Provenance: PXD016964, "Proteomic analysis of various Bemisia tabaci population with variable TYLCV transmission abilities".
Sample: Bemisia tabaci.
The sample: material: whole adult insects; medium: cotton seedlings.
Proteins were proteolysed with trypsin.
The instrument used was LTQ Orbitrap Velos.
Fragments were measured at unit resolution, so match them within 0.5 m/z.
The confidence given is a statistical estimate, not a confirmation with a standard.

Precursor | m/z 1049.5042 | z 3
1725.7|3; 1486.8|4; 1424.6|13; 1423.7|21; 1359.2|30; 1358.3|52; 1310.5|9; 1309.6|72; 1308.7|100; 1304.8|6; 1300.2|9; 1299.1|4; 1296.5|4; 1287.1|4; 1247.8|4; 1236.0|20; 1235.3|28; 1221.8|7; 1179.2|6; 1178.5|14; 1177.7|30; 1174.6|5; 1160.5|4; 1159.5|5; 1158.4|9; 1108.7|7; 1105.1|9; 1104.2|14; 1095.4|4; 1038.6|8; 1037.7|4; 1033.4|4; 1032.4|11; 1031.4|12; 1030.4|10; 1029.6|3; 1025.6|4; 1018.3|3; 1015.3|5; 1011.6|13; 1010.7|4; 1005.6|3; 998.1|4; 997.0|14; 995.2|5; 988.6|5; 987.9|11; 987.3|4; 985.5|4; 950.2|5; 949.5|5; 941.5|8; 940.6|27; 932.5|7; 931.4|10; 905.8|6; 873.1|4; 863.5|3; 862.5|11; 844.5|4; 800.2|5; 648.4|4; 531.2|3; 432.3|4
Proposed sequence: DANMVFDFITLRPETTHQVMFLYSDR
ID confidence: 99%
Other possibilities: -
Modified residues: none
Theoretical neutral mass: 3145.5001 Da
Precursor mass error: -3.0 ppm
From protein: Catalase (BEMITA_LOCUS2859, A0A9P0F0B0)
Location: 218-243
Organism: Bemisia tabaci
Order not fixed by the main ion series: A2-M4, I9-T10, P13-T16, M20-F21, L22-D25
Assignments:
1725.7|3 <none>; 1486.8|4 <b25 2+>; 1424.6|13 <none>; 1423.7|21 <b12 or y23 2+>; 1359.2|30 <none>; 1358.3|52 <y22 2+>; 1310.5|9 <none>; 1309.6|72 <none>; 1308.7|100 <y21 2+>; 1304.8|6 <none>; 1300.2|9 <none>; 1299.1|4 <none>; 1296.5|4 <none>; 1287.1|4 <none>; 1247.8|4 <b21 2+>; 1236.0|20 <none>; 1235.3|28 <y20 2+>; 1221.8|7 <none>; 1179.2|6 <none>; 1178.5|14 <none>; 1177.7|30 <y19 2+>; 1174.6|5 <none>; 1160.5|4 <none>; 1159.5|5 <y9 M+1>; 1158.4|9 <y9>; 1108.7|7 <b19 2+>; 1105.1|9 <none>; 1104.2|14 <y18 2+>; 1095.4|4 <none>; 1038.6|8 <y17-H2O 2+>; 1037.7|4 <none>; 1033.4|4 <none>; 1032.4|11 <none>; 1031.4|12 <none>; 1030.4|10 <y8>; 1029.6|3 <none>; 1025.6|4 <none>; 1018.3|3 <none>; 1015.3|5 <none>; 1011.6|13 <y25 3+>; 1010.7|4 <none>; 1005.6|3 <none>; 998.1|4 <none>; 997.0|14 <y16 2+>; 995.2|5 <b17 2+>; 988.6|5 <none>; 987.9|11 <y16-H2O 2+ or y24 3+>; 987.3|4 <none>; 985.5|4 <none>; 950.2|5 <none>; 949.5|5 <none>; 941.5|8 <none>; 940.6|27 <y15 2+>; 932.5|7 <y7 M+1>; 931.4|10 <y7>; 905.8|6 <none>; 873.1|4 <none>; 863.5|3 <none>; 862.5|11 <y14 2+>; 844.5|4 <none>; 800.2|5 <none>; 648.4|4 <y10 2+>; 531.2|3 <b5>; 432.3|4 <b4>